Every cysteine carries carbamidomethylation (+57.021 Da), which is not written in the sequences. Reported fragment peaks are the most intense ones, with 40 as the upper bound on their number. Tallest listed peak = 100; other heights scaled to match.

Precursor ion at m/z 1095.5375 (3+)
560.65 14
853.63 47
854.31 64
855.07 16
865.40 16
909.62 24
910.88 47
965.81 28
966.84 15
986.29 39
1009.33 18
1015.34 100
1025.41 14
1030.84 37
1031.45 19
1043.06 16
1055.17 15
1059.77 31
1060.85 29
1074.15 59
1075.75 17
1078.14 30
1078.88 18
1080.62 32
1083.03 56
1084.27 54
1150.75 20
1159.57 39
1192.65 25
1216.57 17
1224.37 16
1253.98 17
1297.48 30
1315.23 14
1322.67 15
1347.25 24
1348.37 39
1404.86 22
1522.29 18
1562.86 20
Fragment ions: y10^2+ at 560.65, y16^2+ at 853.63, y19^2+ at 1030.84, y21^2+ at 1159.57, y25^2+ at 1404.86, y26^3+ at 986.29, b15^2+ at 854.31, b21^2+ at 1192.65, y9-NH3 at 1031.45, y24^2+ or b24-H2O^2+ at 1347.25
ID: EISFDTM[Oxidation]QQELQIGADDVEAFVIDAVRTK (fairly confident, 90%)
Modified residues: oxidation on M7
Monoisotopic mass: 3283.5918 Da
Mass error: -0.4 ppm
Protein: Eukaryotic translation initiation factor 3 subunit M (Eif3m, Q99JX4)
Position in protein: 291-319
Organism: Mus musculus
Order not shown by the fragments: E1-S3, D5-Q8, Q9-E10, L11-I13, G14-A15, D16-E19, A20-F21, V22-K29

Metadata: Sampled organism(s): Mus musculus. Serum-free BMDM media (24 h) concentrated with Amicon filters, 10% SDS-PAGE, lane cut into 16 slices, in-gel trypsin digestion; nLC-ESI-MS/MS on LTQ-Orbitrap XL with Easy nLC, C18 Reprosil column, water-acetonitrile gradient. Recorded for this sample: run type: fraction series; material: bone marrow-derived macrophage conditioned medium; medium: serum-free medium; time: 24 hours culture; extract: SDS-PAGE gel slices, in-gel trypsin digest. The peptides come from proteins digested with trypsin. Fragment masses are of low resolution, good to about 0.5 m/z.